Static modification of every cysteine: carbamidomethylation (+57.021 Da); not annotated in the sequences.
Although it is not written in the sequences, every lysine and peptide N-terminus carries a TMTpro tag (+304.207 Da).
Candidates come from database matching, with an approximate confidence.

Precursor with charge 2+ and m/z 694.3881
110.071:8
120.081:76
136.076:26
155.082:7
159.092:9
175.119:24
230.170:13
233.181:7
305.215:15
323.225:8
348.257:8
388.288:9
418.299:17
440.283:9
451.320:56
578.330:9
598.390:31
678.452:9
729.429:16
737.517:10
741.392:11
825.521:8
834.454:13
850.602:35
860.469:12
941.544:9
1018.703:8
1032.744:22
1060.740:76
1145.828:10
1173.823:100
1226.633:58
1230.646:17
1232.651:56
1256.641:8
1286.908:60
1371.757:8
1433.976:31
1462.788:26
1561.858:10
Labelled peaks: y1 175.12; b1 418.30; b3 678.45; b4 825.52; immonium F 120.08; immonium W 159.09; intact tag 305.22
Peptide call: LLFFWSDR, 95%
PTMs: only the fixed ones
Molecular formula: C62[13C]7H99N13[15N]2O15
Bonds covered: 4 of 7
Neutral mass: 1386.762 Da
Order not shown by the fragments: L2-F3, W5-D7

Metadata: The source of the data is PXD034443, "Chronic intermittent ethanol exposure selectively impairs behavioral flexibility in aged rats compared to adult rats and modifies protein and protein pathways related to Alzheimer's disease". Organism of origin: Rattus norvegicus. The sample: material: hippocampus; time: young adult (8 weeks old at start); tmt mix: ethanol gavage and water gavage rats; fraction: 3. The protease here was trypsin. Spectra were acquired on Q Exactive HF.